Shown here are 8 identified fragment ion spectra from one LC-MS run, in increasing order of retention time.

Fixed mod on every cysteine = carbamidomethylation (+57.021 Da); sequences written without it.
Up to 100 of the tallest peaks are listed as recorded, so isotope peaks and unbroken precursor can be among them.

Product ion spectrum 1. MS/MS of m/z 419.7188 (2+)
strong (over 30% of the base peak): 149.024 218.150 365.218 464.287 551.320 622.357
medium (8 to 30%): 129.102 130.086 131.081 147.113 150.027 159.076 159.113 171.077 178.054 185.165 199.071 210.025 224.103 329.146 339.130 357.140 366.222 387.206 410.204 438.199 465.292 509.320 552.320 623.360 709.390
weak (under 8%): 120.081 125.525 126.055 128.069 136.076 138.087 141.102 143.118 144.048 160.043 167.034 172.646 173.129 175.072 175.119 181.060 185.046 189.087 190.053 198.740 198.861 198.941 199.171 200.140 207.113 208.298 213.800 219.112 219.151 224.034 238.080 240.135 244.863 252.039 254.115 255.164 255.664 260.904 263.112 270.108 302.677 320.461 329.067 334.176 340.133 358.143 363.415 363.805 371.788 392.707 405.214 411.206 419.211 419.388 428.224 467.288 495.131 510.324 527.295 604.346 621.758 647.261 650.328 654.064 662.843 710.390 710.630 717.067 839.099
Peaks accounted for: y1 +K 147.113, y2 +A 218.150, y3 +F 365.218, y4 +V 464.287, y5 +S 551.320, y6 +A 622.357, y7 +S 709.390, y1-H2O 129.102, y1-NH3 130.086, y2-H2O 200.140, y6-H2O 604.346, y6-H2O²⁺ 302.677, b2-H2O 199.071, b3-H2O 270.108, b4-H2O 357.140, a2 189.087, internal SA-CO 131.081, internal SA 159.076, internal FA 219.112, internal SVF 334.176, internal ASVF 405.214, imm(F) 120.081, y2+i 219.151, b4-H2O+i 358.143, y3+i 366.222, y4+i 465.292, y5+i 552.320, y6+i 623.360, y7+i 710.390
Best match: ESASVFAK 0.99
Species: Dehalococcoides mccartyi
Precursor neutral mass: 837.423 Da

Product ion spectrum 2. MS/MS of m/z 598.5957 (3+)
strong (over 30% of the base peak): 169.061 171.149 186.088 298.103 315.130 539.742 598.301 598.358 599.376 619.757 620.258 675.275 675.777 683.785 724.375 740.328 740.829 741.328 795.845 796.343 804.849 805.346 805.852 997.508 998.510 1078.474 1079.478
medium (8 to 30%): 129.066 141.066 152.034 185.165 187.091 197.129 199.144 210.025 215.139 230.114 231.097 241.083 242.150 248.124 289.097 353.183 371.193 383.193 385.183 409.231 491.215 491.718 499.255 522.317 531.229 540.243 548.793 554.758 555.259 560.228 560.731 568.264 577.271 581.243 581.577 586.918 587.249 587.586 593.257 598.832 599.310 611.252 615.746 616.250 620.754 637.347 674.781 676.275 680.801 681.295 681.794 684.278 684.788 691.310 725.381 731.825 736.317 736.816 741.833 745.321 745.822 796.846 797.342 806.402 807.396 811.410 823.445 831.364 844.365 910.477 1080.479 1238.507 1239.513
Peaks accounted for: y2 +QT 248.124, y3 +H 385.183, y7 844.365, y8²⁺ +H 491.215, y9 +P 1078.474, y9²⁺ 539.742, y10 +C 1238.507, y10²⁺ 619.757, y11²⁺ +Q 683.785, y12²⁺ +I 740.328, y13²⁺ +E 804.849, b2 +GQ 186.088, b3 +E 315.130, y2-H2O 230.114, y2-NH3 231.097, y9-NH3²⁺ 531.229, y11-H2O²⁺ 674.781, y11-NH3²⁺ 675.275, y13-H2O²⁺ 795.845, b2-NH3 169.061, b3-NH3 298.103, internal IQ 242.150, internal QC 289.097, internal QEI-H2O 353.183, internal QEI 371.193, internal QEIQ 499.255, b2+i 187.091, y8²⁺+i 491.718, y9²⁺+i 540.243, y10²⁺+i 620.258, y11-NH3²⁺+i 675.777, y11-NH3²⁺+2i 676.275, y12²⁺+i 740.829, y12²⁺+2i 741.328, y12²⁺+3i 741.833, y13-H2O²⁺+i 796.343, y13-H2O²⁺+2i 796.846, y13-H2O²⁺+3i 797.342, y13²⁺+i 805.346, y13²⁺+2i 805.852, y9+i 1079.478, y9+2i 1080.479, y10+i 1239.513
Best match: GQEIQCPHCGEIHQT 0.99
Species: Dehalococcoides mccartyi
Precursor neutral mass: 1792.765 Da

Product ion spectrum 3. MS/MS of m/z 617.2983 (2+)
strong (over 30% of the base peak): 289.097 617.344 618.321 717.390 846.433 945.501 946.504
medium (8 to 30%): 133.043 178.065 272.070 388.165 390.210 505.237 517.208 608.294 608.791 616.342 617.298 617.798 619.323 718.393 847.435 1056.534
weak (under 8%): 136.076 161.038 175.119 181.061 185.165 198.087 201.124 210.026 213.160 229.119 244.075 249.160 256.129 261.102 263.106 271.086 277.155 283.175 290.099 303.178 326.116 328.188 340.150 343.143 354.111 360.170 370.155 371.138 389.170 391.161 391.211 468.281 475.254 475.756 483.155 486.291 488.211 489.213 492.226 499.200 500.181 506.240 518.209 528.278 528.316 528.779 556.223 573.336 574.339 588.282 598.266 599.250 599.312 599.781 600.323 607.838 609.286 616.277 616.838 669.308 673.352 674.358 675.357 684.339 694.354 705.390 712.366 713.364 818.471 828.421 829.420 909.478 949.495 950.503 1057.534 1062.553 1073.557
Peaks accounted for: y1 +R 175.119, y2 +Q 303.178, y3 +S 390.210, y4 +D 505.237, y6 +VI 717.390, y7 +E 846.433, y8 +V 945.501, y9 +Q 1073.557, b2 +CQ 289.097, b3 +V 388.165, b4 +E 517.208, y4-NH3 488.211, y7-H2O 828.421, y9-NH3 1056.534, y9-H2O²⁺ 528.278, b2-H2O 271.086, b2-NH3 272.070, b3-H2O 370.155, b3-NH3 371.138, b4-H2O 499.200, b4-NH3 500.181, b5-H2O 598.266, b5-NH3 599.250, a1 133.043, a2 261.102, a3 360.170, a4 489.213, prec-H2O²⁺ 608.294, prec²⁺ 617.298, internal VI-CO 185.165, internal VE-CO 201.124, internal VI 213.160, internal VE 229.119, internal VEV 328.188, b2+i 290.099, b3+i 389.170, y3+i 391.211, y4+i 506.240, b4+i 518.209, y9-H2O²⁺+i 528.779, prec-H2O²⁺+i 608.791, prec²⁺+i 617.798, y6+i 718.393, y7-H2O+i 829.420, y7+i 847.435, y8+i 946.504, y9-NH3+i 1057.534
Best match: CQVEVIDSQR 0.99
Species: Dehalococcoides mccartyi
Precursor neutral mass: 1232.582 Da

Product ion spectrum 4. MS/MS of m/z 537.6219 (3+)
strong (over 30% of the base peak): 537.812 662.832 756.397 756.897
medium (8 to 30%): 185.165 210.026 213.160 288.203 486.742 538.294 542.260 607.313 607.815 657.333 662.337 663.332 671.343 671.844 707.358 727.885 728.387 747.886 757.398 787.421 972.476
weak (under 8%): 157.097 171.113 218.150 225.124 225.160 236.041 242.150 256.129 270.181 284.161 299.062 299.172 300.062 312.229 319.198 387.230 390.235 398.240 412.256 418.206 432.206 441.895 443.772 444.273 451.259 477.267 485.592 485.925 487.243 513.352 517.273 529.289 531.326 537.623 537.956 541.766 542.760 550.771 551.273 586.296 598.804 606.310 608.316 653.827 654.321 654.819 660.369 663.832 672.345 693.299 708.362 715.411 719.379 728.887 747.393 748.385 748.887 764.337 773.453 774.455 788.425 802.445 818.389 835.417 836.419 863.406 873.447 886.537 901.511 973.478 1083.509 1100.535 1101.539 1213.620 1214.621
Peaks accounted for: y2 +AK 218.150, y3 +T 319.198, y4 +A 390.235, y5 +S 477.267, y6 +E 606.310, y7 +T 707.358, y8 +Q 835.417, y9 +H 972.476, y9²⁺ 486.742, y10 +Q 1100.535, y10²⁺ 550.771, y11 +I 1213.620, y11²⁺ 607.313, y12²⁺ +Q 671.343, y13²⁺ +I 727.885, y13³⁺ 485.592, y14²⁺ +G 756.397, b2 +VG 157.097, b3 +I 270.181, b4 +Q 398.240, y8-NH3 818.389, y10-NH3 1083.509, y10-H2O²⁺ 541.766, y10-NH3²⁺ 542.260, y11-NH3²⁺ 598.804, y12-H2O²⁺ 662.337, y12-NH3²⁺ 662.832, y14-H2O²⁺ 747.393, y14-NH3²⁺ 747.886, prec³⁺ 537.623, internal GI 171.113, internal IQ 242.150, internal GIQ 299.172, internal GIQI 412.256, y13³⁺+i 485.925, y9²⁺+i 487.243, prec³⁺+i 537.956, y10-NH3²⁺+i 542.760, y10²⁺+i 551.273, y11²⁺+i 607.815, y11²⁺+2i 608.316, y12-NH3²⁺+i 663.332, y12-NH3²⁺+2i 663.832, y12²⁺+i 671.844, y12²⁺+2i 672.345, y7+i 708.362, y13²⁺+i 728.387, y13²⁺+2i 728.887, y14-NH3²⁺+i 748.385, y14-NH3²⁺+2i 748.887, y14²⁺+i 756.897, y14²⁺+2i 757.398, y8+i 836.419, y9+i 973.478, y10+i 1101.539, y11+i 1214.621
Best match: VGIQIQHQTESATAK 0.99
Species: Dehalococcoides mccartyi
Precursor neutral mass: 1609.844 Da
Probably mixed in: STILEKDIR/2 at m/z 537.81, with y2 288.203, y4 531.326, y5 660.369, y6 773.453, b7 787.421, y7 886.537

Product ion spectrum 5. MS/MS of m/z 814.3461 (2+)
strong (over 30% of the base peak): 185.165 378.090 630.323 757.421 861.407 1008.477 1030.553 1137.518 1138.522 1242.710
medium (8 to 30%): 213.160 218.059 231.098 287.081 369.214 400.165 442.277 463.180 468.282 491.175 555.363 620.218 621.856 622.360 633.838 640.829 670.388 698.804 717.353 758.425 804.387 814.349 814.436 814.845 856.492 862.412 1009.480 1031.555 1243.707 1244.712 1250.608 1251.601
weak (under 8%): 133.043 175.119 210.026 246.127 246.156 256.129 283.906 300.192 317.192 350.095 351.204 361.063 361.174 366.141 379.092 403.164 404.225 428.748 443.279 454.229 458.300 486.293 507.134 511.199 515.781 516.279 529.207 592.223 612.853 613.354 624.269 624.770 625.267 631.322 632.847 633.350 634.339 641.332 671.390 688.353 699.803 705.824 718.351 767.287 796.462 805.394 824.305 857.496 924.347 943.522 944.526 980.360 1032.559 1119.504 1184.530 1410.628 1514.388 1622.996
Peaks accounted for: y1 +R 175.119, y2 +A 246.156, y3 +A 317.192, y4 +S 404.225, y6 +PE 630.323, y7 +S 717.353, y8 +S 804.387, y9 +G 861.407, y10 +F 1008.477, y11 +E 1137.518, y12 +I 1250.608, y13 +C 1410.628, y13²⁺ 705.824, b2 +CG 218.059, b3 +C 378.090, b4 +I 491.175, b5 +E 620.218, b6 +F 767.287, b7 +G 824.305, y11-H2O 1119.504, b9-H2O 980.360, a1 133.043, a3 350.095, a4 463.180, a5 592.223, prec²⁺ 814.349, internal CIE 403.164, b3+i 379.092, y6+i 631.322, y7+i 718.351, y8+i 805.394, prec²⁺+i 814.845, y9+i 862.412, y10+i 1009.480, y11+i 1138.522
Best match: CGCIEFGSSPESAAR 0.99
Species: Dehalococcoides mccartyi
Precursor neutral mass: 1626.678 Da

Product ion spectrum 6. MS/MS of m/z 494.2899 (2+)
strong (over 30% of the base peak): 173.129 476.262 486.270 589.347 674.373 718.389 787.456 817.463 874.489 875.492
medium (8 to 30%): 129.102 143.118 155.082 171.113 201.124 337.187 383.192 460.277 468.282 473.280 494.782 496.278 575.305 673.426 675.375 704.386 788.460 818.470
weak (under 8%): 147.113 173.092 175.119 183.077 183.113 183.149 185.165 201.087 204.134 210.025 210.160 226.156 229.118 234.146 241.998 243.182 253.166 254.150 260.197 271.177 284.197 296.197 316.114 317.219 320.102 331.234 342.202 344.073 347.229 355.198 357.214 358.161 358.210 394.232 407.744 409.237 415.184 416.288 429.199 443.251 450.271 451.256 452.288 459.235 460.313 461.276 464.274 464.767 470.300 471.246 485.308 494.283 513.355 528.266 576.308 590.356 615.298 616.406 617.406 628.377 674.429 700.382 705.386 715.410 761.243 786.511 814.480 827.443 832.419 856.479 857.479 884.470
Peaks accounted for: y1 +K 147.113, y2 +L 260.197, y3 +A 331.234, y4 +E 460.277, y5 +D 575.305, y6 +V 674.373, y7 +L 787.456, y7²⁺ 394.232, y8 +S 874.489, b2 +IS 201.124, y1-H2O 129.102, y4-NH3 443.251, y8-H2O 856.479, b2-H2O 183.113, b3-H2O 296.197, a2 173.129, internal DEA 316.114, internal VDEA 415.184, internal DEAL 429.199, y5+i 576.308, y6+i 675.375, y7+i 788.460, y8-H2O+i 857.479, y8+i 875.492
Best match: ISLVDEALK 0.99
Species: Dehalococcoides mccartyi
Precursor neutral mass: 986.565 Da
Probably mixed in: AVLDEIISK/2 at m/z 494.29, with b2 171.113, y2 234.146, b3 284.197, y3 347.229, y4 460.313, b5 528.266, y6 704.386, y7 817.463

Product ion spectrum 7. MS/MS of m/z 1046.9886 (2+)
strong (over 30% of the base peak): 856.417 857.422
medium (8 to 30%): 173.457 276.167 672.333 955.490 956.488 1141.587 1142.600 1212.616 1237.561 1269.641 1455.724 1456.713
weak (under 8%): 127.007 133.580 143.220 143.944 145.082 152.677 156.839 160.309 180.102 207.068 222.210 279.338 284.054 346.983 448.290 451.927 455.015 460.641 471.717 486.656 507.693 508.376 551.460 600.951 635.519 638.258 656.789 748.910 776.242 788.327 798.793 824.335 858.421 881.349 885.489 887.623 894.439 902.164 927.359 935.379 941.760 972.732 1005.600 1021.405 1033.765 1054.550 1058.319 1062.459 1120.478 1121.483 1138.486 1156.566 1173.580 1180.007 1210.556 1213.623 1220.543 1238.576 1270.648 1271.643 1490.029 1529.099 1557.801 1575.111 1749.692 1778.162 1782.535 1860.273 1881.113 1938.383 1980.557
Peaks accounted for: y2 +TR 276.167, y6 672.333, y8 +PS 856.417, y9 +V 955.490, y10 +V 1054.550, y11 +S 1141.587, y12 +A 1212.616, y13 +G 1269.641, y14 +W 1455.724, b5 638.258, b6 +W 824.335, b7 +G 881.349, b10 +ASV 1138.486, b11 +V 1237.561, b9-H2O 1021.405, b10-H2O 1120.478, y8+i 857.422, y8+2i 858.421, y9+i 956.488, b10-H2O+i 1121.483, y11+i 1142.600, y12+i 1213.623, y13+i 1270.648, y13+2i 1271.643
Best match: IM(+15.99)M(+15.99)ETWGASVVPSPSPDTR 0.99
Species: Dehalococcoides mccartyi
Precursor neutral mass: 2091.963 Da

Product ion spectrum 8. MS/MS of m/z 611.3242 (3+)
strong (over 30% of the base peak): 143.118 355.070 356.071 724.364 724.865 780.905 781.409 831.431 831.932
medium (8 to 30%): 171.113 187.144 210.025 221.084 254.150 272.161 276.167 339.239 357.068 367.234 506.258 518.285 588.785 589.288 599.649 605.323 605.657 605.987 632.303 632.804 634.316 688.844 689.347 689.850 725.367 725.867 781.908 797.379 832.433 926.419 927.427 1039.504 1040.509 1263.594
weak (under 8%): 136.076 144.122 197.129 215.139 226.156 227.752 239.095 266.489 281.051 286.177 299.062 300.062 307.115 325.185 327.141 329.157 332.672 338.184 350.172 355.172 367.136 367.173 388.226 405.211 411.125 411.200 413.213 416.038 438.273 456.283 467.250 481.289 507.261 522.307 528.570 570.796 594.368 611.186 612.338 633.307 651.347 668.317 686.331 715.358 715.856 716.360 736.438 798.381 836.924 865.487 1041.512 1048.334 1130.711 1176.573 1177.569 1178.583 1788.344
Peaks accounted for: y2 +TR 276.167, y3 +E 405.211, y4 +T 506.258, y5 +Q 634.316, y6 +Y 797.379, y7 +E 926.419, y8 +I 1039.504, y9 +H 1176.573, y9²⁺ 588.785, y10 +S 1263.594, y10²⁺ 632.303, y11²⁺ +I 688.844, y12²⁺ +A 724.364, y13²⁺ +I 780.905, y14²⁺ +T 831.431, b2 +GL 171.113, b3 +T 272.161, b5 +IA 456.283, y12-H2O²⁺ 715.358, y12-NH3²⁺ 715.856, b3-H2O 254.150, b4-H2O 367.234, b5-H2O 438.273, b8-H2O²⁺ 388.226, a2 143.118, prec-H2O³⁺ 605.323, internal LT-CO 187.144, internal LT-H2O 197.129, internal LT 215.139, internal TIA 286.177, internal ISH 338.184, imm(Y) 136.076, a2+i 144.122, y4+i 507.261, y9²⁺+i 589.288, prec-H2O³⁺+i 605.657, prec-H2O³⁺+2i 605.987, y10²⁺+i 632.804, y10²⁺+2i 633.307, y11²⁺+i 689.347, y11²⁺+2i 689.850, y12-NH3²⁺+i 716.360, y12²⁺+i 724.865, y12²⁺+2i 725.367, y12²⁺+3i 725.867, y13²⁺+i 781.409, y13²⁺+2i 781.908, y6+i 798.381, y14²⁺+i 831.932, y14²⁺+2i 832.433, y7+i 927.427, y8+i 1040.509, y8+2i 1041.512, y9+i 1177.569
Best match: GLTIAISHIEYQTETR 0.99
Species: Dehalococcoides mccartyi
Precursor neutral mass: 1830.951 Da

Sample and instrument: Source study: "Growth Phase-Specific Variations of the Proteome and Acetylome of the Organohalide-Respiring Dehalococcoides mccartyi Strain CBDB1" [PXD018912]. The sample was prepared from Dehalococcoides mccartyi CBDB1. Sample conditions: strain: CBDB1; material: cells; medium: carbonate-buffered synthetic medium with acetate, hydrogen and 1,2,3-trichlorobenzene. Peptides were generated by digestion with trypsin.